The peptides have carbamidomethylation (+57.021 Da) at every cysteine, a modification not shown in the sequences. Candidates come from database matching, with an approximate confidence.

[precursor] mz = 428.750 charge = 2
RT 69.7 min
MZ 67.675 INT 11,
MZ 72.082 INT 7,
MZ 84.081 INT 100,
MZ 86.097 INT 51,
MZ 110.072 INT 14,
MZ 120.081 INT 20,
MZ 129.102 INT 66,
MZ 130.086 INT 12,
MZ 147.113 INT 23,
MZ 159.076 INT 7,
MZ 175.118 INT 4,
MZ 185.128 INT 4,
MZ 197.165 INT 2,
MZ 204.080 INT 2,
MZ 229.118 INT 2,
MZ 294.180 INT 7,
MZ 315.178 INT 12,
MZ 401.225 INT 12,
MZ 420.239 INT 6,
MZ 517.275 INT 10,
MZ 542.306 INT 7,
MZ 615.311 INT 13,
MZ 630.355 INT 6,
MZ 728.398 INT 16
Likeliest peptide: KLGYTFK
Est. probability: 0.98
Chemical formula: C42H65N9O10; Intensity explained: 76%; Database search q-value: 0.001; Organism: Pseudomonas putida; Observed mass: 855.485 Da; Residues whose order the peaks leave open: G3-T5
Ions assigned:
  84.081 Imm-K-NH3
  129.102 y1-H2O
  86.097 Imm-L/I
  147.113 y1
  120.081 Imm-F
  728.398 y6
  615.311 y5
  130.086 y1-NH3
  294.180 y2
  420.239 precursor-NH3++

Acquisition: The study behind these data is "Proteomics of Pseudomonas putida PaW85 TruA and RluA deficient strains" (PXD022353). The sample material stems from Pseudomonas putida KT2440. Sample conditions: strain: PaW85 (KT2440 isogenic); material: whole cells; genotype: rluA deletion; medium: M9 glucose + casamino acids; time: mid-log phase. Proteins were subjected to digestion with trypsin. Instrument for these spectra: LTQ Orbitrap XL.